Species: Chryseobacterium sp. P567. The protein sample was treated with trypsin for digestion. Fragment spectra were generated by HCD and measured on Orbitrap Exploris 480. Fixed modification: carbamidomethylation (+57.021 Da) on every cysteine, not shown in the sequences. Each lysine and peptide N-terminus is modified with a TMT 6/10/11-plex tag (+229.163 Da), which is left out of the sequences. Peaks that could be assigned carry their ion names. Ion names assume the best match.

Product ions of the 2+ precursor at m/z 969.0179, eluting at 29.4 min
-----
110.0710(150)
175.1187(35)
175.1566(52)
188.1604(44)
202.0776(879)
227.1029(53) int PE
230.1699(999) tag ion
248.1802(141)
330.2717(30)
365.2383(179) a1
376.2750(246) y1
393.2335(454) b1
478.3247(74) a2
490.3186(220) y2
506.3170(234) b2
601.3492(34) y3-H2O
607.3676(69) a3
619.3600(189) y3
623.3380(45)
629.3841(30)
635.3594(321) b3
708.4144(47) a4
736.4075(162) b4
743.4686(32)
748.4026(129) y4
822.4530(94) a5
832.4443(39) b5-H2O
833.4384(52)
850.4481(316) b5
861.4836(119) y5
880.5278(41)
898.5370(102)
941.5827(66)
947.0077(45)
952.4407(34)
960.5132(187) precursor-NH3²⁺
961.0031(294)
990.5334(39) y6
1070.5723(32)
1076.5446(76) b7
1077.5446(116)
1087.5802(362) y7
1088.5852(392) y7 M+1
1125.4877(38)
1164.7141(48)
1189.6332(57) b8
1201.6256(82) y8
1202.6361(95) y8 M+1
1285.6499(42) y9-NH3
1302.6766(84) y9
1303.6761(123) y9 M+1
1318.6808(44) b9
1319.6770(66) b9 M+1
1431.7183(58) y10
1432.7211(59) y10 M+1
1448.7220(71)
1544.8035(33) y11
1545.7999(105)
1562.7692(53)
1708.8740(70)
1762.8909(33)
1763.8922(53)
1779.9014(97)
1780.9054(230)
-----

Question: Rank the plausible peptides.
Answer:
* YLETNPELEENK	99%

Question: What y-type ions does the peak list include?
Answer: y1, y2, y3, y4, y5, y6, y7, y8, y9, y10 and y11.

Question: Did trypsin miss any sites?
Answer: No.